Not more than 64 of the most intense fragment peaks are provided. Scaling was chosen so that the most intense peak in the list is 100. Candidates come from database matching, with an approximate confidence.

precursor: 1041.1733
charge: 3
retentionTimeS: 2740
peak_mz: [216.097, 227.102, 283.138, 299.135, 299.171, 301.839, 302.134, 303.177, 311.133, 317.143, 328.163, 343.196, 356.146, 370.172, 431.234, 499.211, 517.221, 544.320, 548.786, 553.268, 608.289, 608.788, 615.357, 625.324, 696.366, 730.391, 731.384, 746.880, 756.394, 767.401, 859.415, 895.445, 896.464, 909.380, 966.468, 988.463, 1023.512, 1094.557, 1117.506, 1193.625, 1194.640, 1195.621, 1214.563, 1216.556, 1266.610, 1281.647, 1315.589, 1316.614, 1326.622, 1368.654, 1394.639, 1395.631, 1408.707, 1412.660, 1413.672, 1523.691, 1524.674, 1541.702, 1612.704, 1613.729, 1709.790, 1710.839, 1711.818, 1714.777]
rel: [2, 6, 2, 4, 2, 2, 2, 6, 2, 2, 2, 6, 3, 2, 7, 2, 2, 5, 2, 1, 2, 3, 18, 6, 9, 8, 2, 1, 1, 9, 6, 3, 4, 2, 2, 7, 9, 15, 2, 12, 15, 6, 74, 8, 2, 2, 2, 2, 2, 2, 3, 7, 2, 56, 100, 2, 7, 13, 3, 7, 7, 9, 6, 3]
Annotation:
  303.177 y2 +QR
  431.234 y3 +Q
  544.320 y4 +L
  615.357 y5 +A
  730.391 y6 +D
  859.415 y7 +E
  988.463 y8 +E
  1117.506 y9 +E
  1214.563 y10 +P
  1315.589 y11 +T
  1412.660 y12 +P
  1541.702 y13 +E
  343.196 b3 +KVD
  625.324 b6 +PNA
  696.366 b7 +A
  767.401 b8 +A
  1023.512 b10 +QQ
  1094.557 b11 +A
  1193.625 b12 +V
  1408.707 b14 +SQ
  1394.639 y12-H2O
  1395.631 y12-NH3
  1523.691 y13-H2O
  1524.674 y13-NH3
  746.880 b15-NH3++
  895.445 b18-NH3++
  216.097 internal SQ
  227.102 internal EP
  283.138 internal PNA
  299.135 internal SQT-H2O
  299.171 internal QAV
  302.134 internal TAE
  317.143 internal SQT
  328.163 internal AQQ
  356.146 internal PEE
  553.268 internal PNAAAQ
First choice: KVDPNAAAQQAVSQTAEPTPEEEDALQQR
Assignment confidence: confident, 99%
Elemental formula: C129H209N39O51 | Calculated monoisotopic mass: 3120.4960 Da | Error: +0.7 ppm | Matched intensity: 61% | Measured neutral mass: 3120.498 Da | Order not shown by the fragments: K1-D3, P4-A6, S13-Q14, T15-A16, Q28-R29

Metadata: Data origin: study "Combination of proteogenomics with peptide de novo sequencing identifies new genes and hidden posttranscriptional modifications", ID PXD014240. Organism: Sordaria macrospora. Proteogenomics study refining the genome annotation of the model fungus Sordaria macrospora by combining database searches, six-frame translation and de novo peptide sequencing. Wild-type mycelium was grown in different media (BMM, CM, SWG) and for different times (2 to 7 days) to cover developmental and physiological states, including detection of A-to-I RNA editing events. The sample: strain: R19027 (wild type); genotype: wild type; genome: PRJNA391581; material: mycelium; time: 7 days; medium: BMM liquid medium; method: trypsin digestion, pH 8. Digestion: trypsin.